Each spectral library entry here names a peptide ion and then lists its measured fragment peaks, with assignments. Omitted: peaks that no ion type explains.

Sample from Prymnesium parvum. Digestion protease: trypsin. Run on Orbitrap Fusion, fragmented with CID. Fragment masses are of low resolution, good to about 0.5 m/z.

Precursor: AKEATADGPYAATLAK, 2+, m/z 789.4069
m/z 331.3, Int. 0.104 [y3]
m/z 687.4, Int. 0.684 [b7]
m/z 688.4, Int. 0.163 [b7 isotope]
m/z 780.4, Int. 0.554 [precursor-H2O²⁺]
m/z 891.5, Int. 1.000 [y9]
m/z 892.5, Int. 0.678 [y9 isotope]
m/z 1006.7, Int. 0.420 [y10]
m/z 1077.6, Int. 0.383 [y11]
m/z 1078.5, Int. 0.213 [y11 isotope]
m/z 1178.6, Int. 0.191 [y12]
m/z 1249.7, Int. 0.103 [y13]
m/z 1378.8, Int. 0.405 [y14]
m/z 1379.7, Int. 0.155 [y14 isotope]
Confidence in the match: near certain, 99%